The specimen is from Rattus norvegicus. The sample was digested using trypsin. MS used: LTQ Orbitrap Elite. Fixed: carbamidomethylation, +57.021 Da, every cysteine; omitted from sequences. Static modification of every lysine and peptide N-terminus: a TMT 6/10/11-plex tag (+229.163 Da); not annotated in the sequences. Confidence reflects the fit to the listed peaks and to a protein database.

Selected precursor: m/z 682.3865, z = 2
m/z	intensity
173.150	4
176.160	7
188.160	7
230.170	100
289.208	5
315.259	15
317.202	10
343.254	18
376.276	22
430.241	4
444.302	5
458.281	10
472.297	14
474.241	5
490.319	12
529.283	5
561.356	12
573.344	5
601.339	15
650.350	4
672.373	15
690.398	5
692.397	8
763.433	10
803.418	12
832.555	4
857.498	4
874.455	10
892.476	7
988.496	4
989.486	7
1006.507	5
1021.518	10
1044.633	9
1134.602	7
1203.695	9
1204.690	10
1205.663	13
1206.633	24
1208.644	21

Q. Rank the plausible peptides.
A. LEEAMANK
Posterior probability: 99%

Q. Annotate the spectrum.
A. whole tag at 230.170, y1 at 376.276, b1 at 343.254, a1 at 315.259, b4 at 672.373, b3 at 601.339, b2 at 472.297, y2 at 490.319, y3 at 561.356, b5 at 803.418, b6 at 874.455, y5 at 763.433, y7 at 1021.518, y4 at 692.397, y6 at 892.476, a2 at 444.302, a3 at 573.344, b7 at 988.496

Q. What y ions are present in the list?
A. y1, y2, y3, y4, y5, y6 and y7.

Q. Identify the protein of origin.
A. Glutathione S-transferase omega-1 (Gsto1, Q9Z339), residues 153 to 160.